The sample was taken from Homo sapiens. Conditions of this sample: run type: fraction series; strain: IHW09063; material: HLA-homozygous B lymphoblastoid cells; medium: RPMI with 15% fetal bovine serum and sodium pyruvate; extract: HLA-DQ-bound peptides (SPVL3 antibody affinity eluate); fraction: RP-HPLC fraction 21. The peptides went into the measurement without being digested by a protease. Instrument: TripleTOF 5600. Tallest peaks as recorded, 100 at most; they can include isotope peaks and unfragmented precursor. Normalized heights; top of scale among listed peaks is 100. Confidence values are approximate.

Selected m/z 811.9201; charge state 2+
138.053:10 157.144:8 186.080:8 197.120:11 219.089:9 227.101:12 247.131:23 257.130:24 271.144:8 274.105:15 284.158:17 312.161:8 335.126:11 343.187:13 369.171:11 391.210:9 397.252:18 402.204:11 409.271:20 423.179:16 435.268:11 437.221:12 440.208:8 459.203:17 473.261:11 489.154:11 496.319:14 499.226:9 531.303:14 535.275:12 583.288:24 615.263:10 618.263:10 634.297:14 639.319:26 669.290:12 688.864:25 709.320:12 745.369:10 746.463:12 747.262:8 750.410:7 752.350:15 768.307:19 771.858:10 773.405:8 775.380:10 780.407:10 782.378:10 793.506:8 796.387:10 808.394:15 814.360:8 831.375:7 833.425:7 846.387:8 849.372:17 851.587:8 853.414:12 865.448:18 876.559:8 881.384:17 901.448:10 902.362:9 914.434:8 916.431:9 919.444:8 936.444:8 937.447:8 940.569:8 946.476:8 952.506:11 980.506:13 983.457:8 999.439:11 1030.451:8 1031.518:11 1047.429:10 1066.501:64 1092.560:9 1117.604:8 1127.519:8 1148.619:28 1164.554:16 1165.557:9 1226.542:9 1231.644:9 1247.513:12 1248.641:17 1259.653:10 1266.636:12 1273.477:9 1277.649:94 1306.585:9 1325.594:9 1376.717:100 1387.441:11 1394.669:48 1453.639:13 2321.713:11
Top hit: SPVLVIHGTEDEVID, probability 0.99
Modifications: none | Elemental formula: C71H115N17O26 | Monoisotopic mass: 1621.8199 Da | Bond coverage: 8 of 14 | Protein: Alpha/beta hydrolase domain-containing protein 17C (ABHD17C, Q6PCB6) | Position in protein: 266-280 | Residues whose order the peaks leave open: S1-V3, I6-H7, G8-D11
What each peak is: 247.131 (y2), 284.158 (b3), 397.252 (b4), 496.319 (b5), 639.319 (b12(2+)), 688.864 (b13(2+)), 745.369 (b14(2+)), 746.463 (b7), 1127.519 (y10), 1148.619 (b11), 1226.542 (y11), 1259.653 (b12-H2O), 1277.649 (b12), 1376.717 (b13)